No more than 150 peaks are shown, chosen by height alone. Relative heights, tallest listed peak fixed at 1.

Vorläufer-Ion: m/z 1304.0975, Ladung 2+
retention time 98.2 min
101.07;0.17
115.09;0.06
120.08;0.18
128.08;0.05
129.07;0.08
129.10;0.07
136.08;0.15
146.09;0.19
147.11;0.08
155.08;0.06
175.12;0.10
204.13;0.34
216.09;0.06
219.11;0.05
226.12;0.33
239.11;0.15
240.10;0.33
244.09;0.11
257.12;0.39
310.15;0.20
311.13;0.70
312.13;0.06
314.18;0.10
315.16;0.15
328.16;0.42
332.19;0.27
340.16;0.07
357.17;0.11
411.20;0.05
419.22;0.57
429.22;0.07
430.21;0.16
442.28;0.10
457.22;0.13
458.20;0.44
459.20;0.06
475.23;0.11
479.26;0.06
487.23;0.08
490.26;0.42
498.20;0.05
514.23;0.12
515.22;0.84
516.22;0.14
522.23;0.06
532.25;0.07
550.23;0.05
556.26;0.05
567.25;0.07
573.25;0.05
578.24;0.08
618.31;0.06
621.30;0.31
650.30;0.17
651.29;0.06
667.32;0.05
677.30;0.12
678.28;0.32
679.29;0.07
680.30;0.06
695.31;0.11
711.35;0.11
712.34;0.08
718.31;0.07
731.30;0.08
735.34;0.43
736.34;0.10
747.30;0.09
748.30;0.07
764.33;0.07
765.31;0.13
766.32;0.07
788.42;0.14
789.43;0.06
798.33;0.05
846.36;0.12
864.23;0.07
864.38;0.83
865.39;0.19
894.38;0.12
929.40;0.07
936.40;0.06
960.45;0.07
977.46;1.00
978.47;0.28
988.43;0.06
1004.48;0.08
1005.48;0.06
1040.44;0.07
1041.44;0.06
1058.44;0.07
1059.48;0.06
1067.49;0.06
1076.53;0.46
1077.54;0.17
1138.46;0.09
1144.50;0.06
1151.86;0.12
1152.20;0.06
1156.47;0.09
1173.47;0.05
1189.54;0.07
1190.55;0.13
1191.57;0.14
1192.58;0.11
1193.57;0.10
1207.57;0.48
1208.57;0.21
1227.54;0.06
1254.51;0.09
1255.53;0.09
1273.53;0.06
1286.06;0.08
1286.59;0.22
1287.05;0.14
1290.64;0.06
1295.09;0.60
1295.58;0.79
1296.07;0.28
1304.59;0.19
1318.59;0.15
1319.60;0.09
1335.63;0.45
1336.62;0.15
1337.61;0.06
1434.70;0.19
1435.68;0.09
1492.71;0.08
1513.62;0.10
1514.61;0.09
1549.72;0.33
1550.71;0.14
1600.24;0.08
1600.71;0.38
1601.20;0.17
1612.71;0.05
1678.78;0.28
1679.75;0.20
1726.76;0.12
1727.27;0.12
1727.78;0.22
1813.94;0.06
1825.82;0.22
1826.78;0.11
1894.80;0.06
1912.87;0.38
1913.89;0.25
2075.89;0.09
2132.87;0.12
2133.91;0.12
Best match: QQAFGYSFEDVQMVIENMASQGK
P(correct): 0.99
Mods: none; Elemental formula: C113H171N29O38S2; Calculated monoisotopic mass: 2606.1781 Da; Error: +0.9 ppm; Share of listed intensity explained: 67%; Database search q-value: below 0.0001; Protein's organism: Marchantia polymorpha; Precursor neutral mass: 2606.180 Da
Interpreted peaks: 101.07 a_1+, 120.08 immonium F, 129.10 y_1-H2O+, 136.08 immonium Y, 147.11 y_1+, 204.13 y_2+, 216.09 internal SQ, 219.11 internal AF, 239.11 b_2-H2O+, 240.10 b_2-NH3+, 244.09 internal EN, 257.12 b_2+, 310.15 b_3-H2O+, 311.13 b_3-NH3+, 312.13 b_3-NH3+ 13C, 314.18 y_3-H2O+, 315.16 y_3-NH3+, 328.16 b_3+, 332.19 y_3+, 357.17 internal IEN, 419.22 y_4+, 457.22 b_4-H2O+, 458.20 b_4-NH3+, 459.20 b_4-NH3+ 13C, 475.23 b_4+, 490.26 y_5+, 514.23 b_5-H2O+, 515.22 b_5-NH3+, 516.22 b_5-NH3+ 13C, 532.25 b_5+, 621.30 y_6+, 667.32 a_6+, 677.30 b_6-H2O+, 678.28 b_6-NH3+, 679.29 b_6-NH3+ 13C, 680.30 b_6-NH3+ 13C2, 695.31 b_6+, 718.31 y_7-NH3+, 735.34 y_7+, 736.34 y_7+ 13C, 764.33 b_7-H2O+, 765.31 b_7-NH3+, 766.32 b_7-NH3+ 13C, 864.38 y_8+, 865.39 y_8+ 13C, 929.40 b_8+, 960.45 y_9-NH3+, 977.46 y_9+, 978.47 y_9+ 13C, 1040.44 b_9-H2O+, 1041.44 b_9-H2O+ 13C, 1058.44 b_9+, 1076.53 y_10+, 1077.54 y_10+ 13C, 1173.47 b_10+, 1190.55 y_11-NH3+, 1207.57 y_11+, 1208.57 y_11+ 13C, 1255.53 b_11-NH3+, 1295.09 p-H2O++, 1318.59 y_12-NH3+, 1319.60 y_12-NH3+ 13C, 1335.63 y_12+, 1434.70 y_13+, 1513.62 b_13-H2O+, 1514.61 b_13-H2O+ 13C, 1549.72 y_14+, 1550.71 y_14+ 13C, 1612.71 b_14-H2O+, 1678.78 y_15+, 1726.76 b_15-NH3+, 1727.78 b_15-NH3+ 13C, 1825.82 y_16+, 1912.87 y_17+, 1913.89 y_17+ 13C

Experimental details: Sample origin: Marchantia polymorpha. The sample: run type: fraction series; material: thallus with rhizoids; pooled conditions: Tak-1, Tak-2, Mpfer-1, Mpmri-1; extract: strong cation exchange fractionation; fraction: SCX fraction 8. Proteolysis: trypsin. MS instrument: Q Exactive Plus | fragmentation: HCD.